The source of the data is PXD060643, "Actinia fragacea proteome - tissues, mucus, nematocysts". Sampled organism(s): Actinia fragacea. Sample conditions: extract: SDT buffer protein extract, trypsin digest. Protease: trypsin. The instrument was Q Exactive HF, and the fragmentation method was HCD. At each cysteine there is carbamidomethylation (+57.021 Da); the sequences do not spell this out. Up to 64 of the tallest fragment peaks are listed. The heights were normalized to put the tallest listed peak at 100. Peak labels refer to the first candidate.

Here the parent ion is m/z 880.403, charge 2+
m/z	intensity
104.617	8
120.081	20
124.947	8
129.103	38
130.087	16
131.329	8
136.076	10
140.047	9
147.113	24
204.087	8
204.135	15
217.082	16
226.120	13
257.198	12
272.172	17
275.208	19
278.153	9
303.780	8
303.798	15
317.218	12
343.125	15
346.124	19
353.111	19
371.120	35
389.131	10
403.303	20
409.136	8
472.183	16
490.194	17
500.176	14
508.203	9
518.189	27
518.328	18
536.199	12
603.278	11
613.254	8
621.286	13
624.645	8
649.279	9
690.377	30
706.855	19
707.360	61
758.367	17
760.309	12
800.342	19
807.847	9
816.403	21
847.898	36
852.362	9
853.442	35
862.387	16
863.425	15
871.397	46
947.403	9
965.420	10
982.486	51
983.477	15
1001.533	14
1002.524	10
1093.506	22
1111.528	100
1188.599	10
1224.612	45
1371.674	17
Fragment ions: 120.08 -> Imm-F, 129.10 -> y1-H2O, 130.09 -> y1-NH3, 136.08 -> Imm-Y, 147.11 -> y1, 217.08 -> a2, 257.20 -> y2-H2O, 275.21 -> y2, 371.12 -> b4-H2O, 389.13 -> b4, 403.30 -> y3, 508.20 -> a5, 518.19 -> b5-H2O, 518.33 -> y4, 536.20 -> b5, 621.29 -> a6, 649.28 -> b6, 690.38 -> y6, 758.37 -> y13++, 760.31 -> b7-H2O, 853.44 -> y7, 871.40 -> precursor-H2O++, 982.49 -> y8, 1093.51 -> y9-H2O, 1111.53 -> y9, 1224.61 -> y10, 1371.67 -> y11
Best candidate: EDGSFIEEYGDDKKK 0.99
Modified residues: none
Monoisotopic mass: 1758.7948 Da
Protein match: Fibronectin type III domain-containing protein-like (LOC116286544, A0A6P8GZP3)
Measured neutral mass: 1758.791 Da
Order not shown by the fragments: E1-D2, G3-S4, G10-D11